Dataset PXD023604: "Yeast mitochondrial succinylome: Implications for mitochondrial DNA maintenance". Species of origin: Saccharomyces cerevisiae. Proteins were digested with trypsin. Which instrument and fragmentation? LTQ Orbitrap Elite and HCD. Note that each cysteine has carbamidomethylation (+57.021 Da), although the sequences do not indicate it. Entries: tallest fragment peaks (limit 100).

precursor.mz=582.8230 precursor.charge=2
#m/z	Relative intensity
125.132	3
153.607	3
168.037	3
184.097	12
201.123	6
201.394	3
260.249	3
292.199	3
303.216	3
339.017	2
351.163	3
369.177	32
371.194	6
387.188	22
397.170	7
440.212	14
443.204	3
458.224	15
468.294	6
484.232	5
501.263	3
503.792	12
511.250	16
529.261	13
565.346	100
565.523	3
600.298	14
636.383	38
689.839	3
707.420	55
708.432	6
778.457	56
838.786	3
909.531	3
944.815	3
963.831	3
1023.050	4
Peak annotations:
369.177  b3-H2O
371.194  internal K(succ)AA
387.188  b3
440.212  b4-H2O
458.224  b4
468.294  y4
503.792  y9^2
511.250  b5-H2O
529.261  b5
565.346  y5
600.298  b6
636.383  y6
707.420  y7
778.457  y8
Matches:
1. ASK(succ)AAAPPPVR [90%]
Calculated monoisotopic mass: 1163.6299 Da; Share of listed intensity explained: 82%; Cleavages seen: 6 of 10; Order taken from the database: A1-S2, P8-R11